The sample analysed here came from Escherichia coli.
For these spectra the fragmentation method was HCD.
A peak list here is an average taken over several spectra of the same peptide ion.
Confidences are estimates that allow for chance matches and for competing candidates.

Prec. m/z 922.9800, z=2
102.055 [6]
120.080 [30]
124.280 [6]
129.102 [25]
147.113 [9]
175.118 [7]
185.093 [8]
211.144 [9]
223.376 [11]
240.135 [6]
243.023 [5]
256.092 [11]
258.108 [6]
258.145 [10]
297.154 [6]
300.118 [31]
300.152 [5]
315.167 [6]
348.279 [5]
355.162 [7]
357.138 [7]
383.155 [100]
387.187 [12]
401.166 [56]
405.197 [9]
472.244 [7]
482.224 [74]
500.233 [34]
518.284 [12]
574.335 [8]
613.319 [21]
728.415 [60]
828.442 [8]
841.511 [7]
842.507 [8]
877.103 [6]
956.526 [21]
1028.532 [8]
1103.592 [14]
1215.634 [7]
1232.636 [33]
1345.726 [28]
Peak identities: 383.155: b4-H2O; 482.224: b5-H2O; 728.415: y6; 401.166: b4; 500.233: b5; 1232.636: y10; 300.118: b3; 120.080: immonium F; 1345.726: y11; 129.102: y1-H2O; 613.319: b6; 956.526: y8; 1103.592: y9; 387.187: y3-H2O; 518.284: y4; 258.145: y2-H2O; 405.197: y3; 211.144: LP internal; 147.113: y1; 185.093: b2; 841.511: y7; 472.244: a5; 102.055: immonium E
Proposed sequence: [Formyl]-VGDTVIEFDLPLLEEK
Confidence in the match: firm
Formula: C84H133N17O29
Monoisotopic mass: 1843.9455 Da
Protein match: PTS system glucose-specific EIIA component (crr, P69783)
Organism: Escherichia coli
Residues whose order the peaks leave open: V1-G2, P11-L12